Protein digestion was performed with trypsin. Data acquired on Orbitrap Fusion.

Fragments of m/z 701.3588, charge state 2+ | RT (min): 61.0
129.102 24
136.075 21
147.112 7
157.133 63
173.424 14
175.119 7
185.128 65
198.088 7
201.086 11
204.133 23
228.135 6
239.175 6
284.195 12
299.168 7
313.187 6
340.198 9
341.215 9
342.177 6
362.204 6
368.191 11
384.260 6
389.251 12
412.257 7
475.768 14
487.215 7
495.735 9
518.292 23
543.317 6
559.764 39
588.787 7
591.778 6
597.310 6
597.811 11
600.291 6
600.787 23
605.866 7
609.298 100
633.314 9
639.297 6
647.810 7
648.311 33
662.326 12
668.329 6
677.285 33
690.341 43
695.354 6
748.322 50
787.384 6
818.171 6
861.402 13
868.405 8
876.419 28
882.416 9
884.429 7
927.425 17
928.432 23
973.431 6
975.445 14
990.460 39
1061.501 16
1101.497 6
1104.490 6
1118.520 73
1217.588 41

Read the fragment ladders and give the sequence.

The precursor ion (m/z 701.3588, charge 2+) has a neutral mass of 1400.703 Da.

y series, reading in from the C-terminus, initial value water plus a proton (19.018):
y1 147.112: +128.094 = K
y2 204.133: +57.021 = G
y4 389.251: +185.118 = maybe G + K; order not shown
y5 518.292: +129.041 = E
y6 633.314: +115.022 = D
y7 690.341: +57.027 = G
y8 876.419: +186.078 = W
y9 990.460: +114.041 = N
y10 1061.501: +71.041 = A
y11 1118.520: +57.019 = G
y12 1217.588: +99.068 = V
Step from the final y ion to the whole peptide (MH+): 184.12 = maybe A + L/I; order not shown

In the b series, reading runs from the N-terminus and begins at a proton (1.007):
b2 185.128: +184.121 = maybe A + L/I; order not shown
b3 284.195: +99.067 = V
b4 341.215: +57.020 = G
b5 412.257: +71.042 = A
b? 884.429: +472.172 = a stretch that the mass alone does not identify

Reading, N- to C-terminus: {184.121}VGANWGDE{185.118}GK (unresolved stretches are given as masses).

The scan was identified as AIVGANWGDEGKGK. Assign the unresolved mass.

AI weighs 184.121, for the gap of 184.121.
GK weighs 185.116, for the gap of 185.118.
The whole peptide comes to 1400.705 Da, against 1400.703 measured.

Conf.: 99%
Ion assignments: y1+ +K = 147.112, y2+ +G = 204.133, y4+ +GK = 389.251, y5+ +E = 518.292, y6+ +D = 633.314, y7+ +G = 690.341, y8+ +W = 876.419, y9+ +N = 990.460, y9++ = 495.735, y10+ +A = 1061.501, y11+ +G = 1118.520, y11++ = 559.764, y12+ +V = 1217.588, y12++ = 609.298, b2+ +AI = 185.128, b3+ +V = 284.195, b4+ +G = 341.215, b5+ +A = 412.257, b9+ = 884.429, y1-H2O+ = 129.102, y9-NH3+ = 973.431, y9-NH3++ = 487.215, y11-NH3+ = 1101.497, y12-H2O++ = 600.291, y12-NH3++ = 600.787, b7-NH3+ = 695.354, a2+ = 157.133, a5+ = 384.260, int. VGA = 228.135, int. VGAN = 342.177